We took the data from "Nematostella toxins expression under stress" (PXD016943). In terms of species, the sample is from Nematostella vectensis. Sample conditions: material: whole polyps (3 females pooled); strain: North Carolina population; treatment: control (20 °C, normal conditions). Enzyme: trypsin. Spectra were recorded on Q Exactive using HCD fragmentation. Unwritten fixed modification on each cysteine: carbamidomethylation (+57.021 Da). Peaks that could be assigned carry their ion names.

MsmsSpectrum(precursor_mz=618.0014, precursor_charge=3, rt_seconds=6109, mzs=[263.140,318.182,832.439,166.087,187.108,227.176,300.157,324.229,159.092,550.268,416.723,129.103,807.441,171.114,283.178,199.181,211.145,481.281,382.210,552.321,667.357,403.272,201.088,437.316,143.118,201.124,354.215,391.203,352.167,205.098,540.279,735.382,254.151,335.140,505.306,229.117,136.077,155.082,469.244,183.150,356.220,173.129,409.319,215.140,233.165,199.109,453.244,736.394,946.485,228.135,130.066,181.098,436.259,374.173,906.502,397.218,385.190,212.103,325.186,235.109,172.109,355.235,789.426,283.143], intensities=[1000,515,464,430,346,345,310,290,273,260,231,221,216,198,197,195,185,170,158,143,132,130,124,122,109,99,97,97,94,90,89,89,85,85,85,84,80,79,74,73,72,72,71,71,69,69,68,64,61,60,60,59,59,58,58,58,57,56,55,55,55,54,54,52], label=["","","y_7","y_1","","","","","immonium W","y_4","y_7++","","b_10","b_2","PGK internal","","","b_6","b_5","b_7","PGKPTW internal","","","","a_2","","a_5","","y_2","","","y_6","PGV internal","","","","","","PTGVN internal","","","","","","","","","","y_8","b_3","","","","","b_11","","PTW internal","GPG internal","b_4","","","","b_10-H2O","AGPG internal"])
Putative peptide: VAGPGVAPTGVNPGKPTWF, almost certain
Matched intensity: 41% | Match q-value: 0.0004 | Precursor neutral mass: 1850.982 Da | Termini: one end was not made by the enzyme | Residues the ladder does not order: V1-A2, P8-G10, G14-K15, P16-T17